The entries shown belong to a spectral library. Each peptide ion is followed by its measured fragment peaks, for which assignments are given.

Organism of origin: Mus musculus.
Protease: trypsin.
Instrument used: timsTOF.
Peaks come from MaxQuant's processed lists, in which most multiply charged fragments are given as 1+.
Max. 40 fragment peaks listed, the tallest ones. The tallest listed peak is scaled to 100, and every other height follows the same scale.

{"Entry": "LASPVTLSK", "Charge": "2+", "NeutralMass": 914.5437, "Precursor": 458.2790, "peaks": {"70.030": 3,"70.066": [15, "Imm-P"],"72.082": [13, "Imm-V"],"84.081": [6, "Imm-K-NH3"],"86.097": [100, "Imm-L/I"],"120.081": 4,"129.102": [7, "y1-H2O"],"136.076": 33,"143.118": 3,"147.113": [6, "y1"],"157.097": [5, "int SP-CO"],"157.134": [35, "a2"],"159.076": [3, "int AS"],"169.133": [4, "int PV-CO"],"173.129": 5,"175.119": 3,"182.081": 3,"185.093": [4, "int SP"],"185.129": [33, "b2"],"197.128": [3, "int PV"],"200.139": 3,"228.134": 4,"234.145": [6, "y2"],"249.160": 40,"266.149": 3,"272.161": [3, "b3"],"277.155": 8,"280.165": [3, "int PVT-H2O"],"295.164": 3,"298.176": [5, "int PVT"],"347.228": [5, "y3"],"367.197": 3,"448.278": [13, "y4"],"480.282": 3,"498.291": [3, "int PVTLS"],"547.346": [5, "y5"],"644.397": [31, "y6"],"713.417": [8, "y7-H2O"],"731.429": [14, "y7"],"802.461": [7, "y8"]}}
Confidence: 99%

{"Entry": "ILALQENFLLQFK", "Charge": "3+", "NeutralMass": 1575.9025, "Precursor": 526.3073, "peaks": {"116.071": 6,"120.081": [100, "Imm-F"],"129.102": [16, "y1-H2O"],"130.086": [6, "y1-NH3"],"132.102": 5,"136.076": 13,"143.118": 8,"147.113": [10, "y1"],"152.057": 8,"157.133": [12, "int LA-CO"],"166.086": 5,"173.092": 4,"175.119": 8,"185.129": [10, "int LA"],"199.108": 6,"199.181": [27, "a2"],"201.087": 5,"227.102": 11,"227.175": [19, "b2"],"232.140": 7,"233.165": 6,"235.107": 25,"239.089": 18,"242.150": [15, "int LQ"],"294.181": [24, "y2"],"298.212": [21, "b3"],"309.204": 38,"345.225": 8,"356.146": 16,"404.229": [7, "y3-H2O"],"405.214": [11, "y3-NH3"],"422.240": [7, "y3"],"455.213": 8,"474.265": 12,"535.324": [33, "y4"],"603.311": 16,"648.407": [17, "y5"],"674.345": 29,"700.327": 9,"795.475": [6, "y6"]}}
Confidence: 99%

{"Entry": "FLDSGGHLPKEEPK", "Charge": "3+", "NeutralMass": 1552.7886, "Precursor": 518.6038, "peaks": {"110.072": [9, "Imm-H"],"120.081": [100, "Imm-F"],"129.102": [25, "y1-H2O"],"130.086": [6, "y1-NH3"],"136.076": 9,"143.118": 4,"147.113": [12, "y1"],"175.119": 6,"183.112": 3,"201.123": 7,"226.120": 4,"226.155": [8, "y2-H2O"],"233.165": [47, "a2"],"244.129": 3,"244.166": [27, "y2"],"261.159": [8, "b2"],"262.138": 4,"299.062": 8,"303.176": 4,"355.198": [6, "y3-H2O"],"389.187": 4,"426.171": 4,"452.224": 3,"454.168": 11,"484.238": [6, "y4-H2O"],"539.256": 5,"567.252": 14,"599.283": 3,"636.309": 4,"680.316": 6,"727.399": [24, "y6"],"777.360": 5,"840.482": [6, "y7"],"923.386": 7,"1050.481": 6,"1178.616": [13, "y11"],"1275.631": [4, "y12-H2O"],"1293.644": [30, "y12"],"1406.720": [6, "y13"],"1440.665": 7}}
Confidence: 99%

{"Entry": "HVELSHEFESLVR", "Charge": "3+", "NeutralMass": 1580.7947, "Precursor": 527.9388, "peaks": {"110.072": [100, "Imm-H"],"120.081": [43, "Imm-F"],"129.102": 60,"130.086": 9,"136.076": 30,"143.118": 26,"147.112": 11,"159.092": 11,"169.061": 45,"173.128": 43,"175.119": [15, "y1"],"187.071": 27,"187.144": 9,"201.123": 26,"209.139": [26, "a2"],"212.103": 11,"215.138": 18,"229.118": 13,"230.113": 39,"237.135": [19, "b2"],"242.149": 14,"244.129": 13,"244.166": 16,"258.108": 56,"328.186": 17,"343.201": 13,"474.305": [16, "y4"],"548.280": [14, "b5-H2O"],"566.291": [14, "b5"],"603.346": [15, "y5"],"675.355": [14, "a6"],"685.389": 14,"703.350": [20, "b6"],"750.414": [29, "y6"],"798.472": 11,"832.392": [10, "b7"],"855.497": 9,"879.455": [25, "y7"],"1016.513": [9, "y8"],"1581.805": [15, "prec"]}}
Confidence: 99%